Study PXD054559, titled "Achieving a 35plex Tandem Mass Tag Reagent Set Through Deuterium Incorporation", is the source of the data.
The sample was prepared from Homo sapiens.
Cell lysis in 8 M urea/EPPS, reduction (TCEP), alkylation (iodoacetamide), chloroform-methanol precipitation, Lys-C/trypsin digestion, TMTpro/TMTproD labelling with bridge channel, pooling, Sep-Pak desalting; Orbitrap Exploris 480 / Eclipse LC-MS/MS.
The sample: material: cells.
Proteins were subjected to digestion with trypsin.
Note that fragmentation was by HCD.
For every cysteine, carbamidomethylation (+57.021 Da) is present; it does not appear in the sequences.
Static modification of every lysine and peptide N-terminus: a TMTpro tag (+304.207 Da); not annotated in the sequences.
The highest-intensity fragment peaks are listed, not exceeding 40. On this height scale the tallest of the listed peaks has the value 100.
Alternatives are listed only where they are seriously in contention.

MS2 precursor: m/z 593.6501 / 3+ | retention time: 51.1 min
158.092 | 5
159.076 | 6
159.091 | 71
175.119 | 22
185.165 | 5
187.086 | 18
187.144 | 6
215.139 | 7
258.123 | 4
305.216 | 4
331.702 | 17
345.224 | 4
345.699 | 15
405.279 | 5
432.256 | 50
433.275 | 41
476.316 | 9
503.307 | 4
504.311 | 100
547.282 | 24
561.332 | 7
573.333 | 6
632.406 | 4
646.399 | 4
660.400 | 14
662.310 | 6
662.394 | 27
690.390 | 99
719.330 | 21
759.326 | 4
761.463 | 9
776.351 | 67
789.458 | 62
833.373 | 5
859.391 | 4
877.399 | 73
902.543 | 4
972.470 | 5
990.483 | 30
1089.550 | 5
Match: QAWVITGGDDSGIR [99%]
Formula: C71[13C]7H124N20[15N]2O25; Theoretical neutral mass: 1777.9284 Da; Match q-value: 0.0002; Residues the ladder does not order: G12-I13
Peak labels:
158.092 | 5 <y1-NH3>
159.076 | 6 <internal-TG>
159.091 | 71 <imm. W>
175.119 | 22 <y1>
185.165 | 5 <n/a>
187.086 | 18 <n/a>
187.144 | 6 <internal-IT-CO>
215.139 | 7 <internal-IT>
258.123 | 4 <internal-AW>
305.216 | 4 <whole tag>
331.702 | 17 <n/a>
345.224 | 4 <y3>
345.699 | 15 <n/a>
405.279 | 5 <a1>
432.256 | 50 <y4>
433.275 | 41 <b1>
476.316 | 9 <a2>
503.307 | 4 <n/a>
504.311 | 100 <b2>
547.282 | 24 <y5>
561.332 | 7 <n/a>
573.333 | 6 <n/a>
632.406 | 4 <n/a>
646.399 | 4 <n/a>
660.400 | 14 <n/a>
662.310 | 6 <y6>
662.394 | 27 <a3>
690.390 | 99 <b3>
719.330 | 21 <y7>
759.326 | 4 <y8-NH3>
761.463 | 9 <a4>
776.351 | 67 <y8>
789.458 | 62 <b4>
833.373 | 5 <n/a>
859.391 | 4 <y9-H2O>
877.399 | 73 <y9>
902.543 | 4 <b5>
972.470 | 5 <y10-H2O>
990.483 | 30 <y10>
1089.550 | 5 <y11>